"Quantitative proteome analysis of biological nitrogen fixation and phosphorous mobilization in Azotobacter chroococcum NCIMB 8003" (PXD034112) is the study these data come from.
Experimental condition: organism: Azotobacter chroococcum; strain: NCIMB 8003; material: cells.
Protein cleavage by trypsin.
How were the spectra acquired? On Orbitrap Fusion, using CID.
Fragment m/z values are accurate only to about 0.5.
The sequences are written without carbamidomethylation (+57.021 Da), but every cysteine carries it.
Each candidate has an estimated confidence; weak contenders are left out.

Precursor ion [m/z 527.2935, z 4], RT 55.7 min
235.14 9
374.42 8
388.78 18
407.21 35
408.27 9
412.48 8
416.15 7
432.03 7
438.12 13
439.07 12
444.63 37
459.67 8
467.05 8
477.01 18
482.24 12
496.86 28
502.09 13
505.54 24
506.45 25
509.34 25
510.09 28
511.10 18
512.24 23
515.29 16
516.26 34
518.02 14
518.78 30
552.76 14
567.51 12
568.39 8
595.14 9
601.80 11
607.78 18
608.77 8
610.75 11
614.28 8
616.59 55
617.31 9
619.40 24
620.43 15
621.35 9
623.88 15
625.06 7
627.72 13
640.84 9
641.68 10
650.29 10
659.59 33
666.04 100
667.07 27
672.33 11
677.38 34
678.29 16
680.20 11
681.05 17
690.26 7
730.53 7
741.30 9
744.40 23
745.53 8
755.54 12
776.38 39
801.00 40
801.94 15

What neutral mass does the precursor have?
Mass (neutral) 2105.145 Da, computed as (m/z − 1.00728) × 4.

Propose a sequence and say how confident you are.
RFEEDVVQKDIQLVPYK
Estimated confidence: secure

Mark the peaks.
666.04,y11²⁺
616.59,y10²⁺
801.00,b13²⁺
776.38,b6
444.63,y11³⁺
407.21,y3
677.38,b5
506.45,y4
619.40,y5
744.40,b12²⁺
388.78,b6²⁺
678.29,b5 M+1
623.88,b10²⁺
408.27,y3 M+1
374.42,y6²⁺
730.53,y6-NH3

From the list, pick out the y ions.
y3, y4, y5, y6, y10 and y11.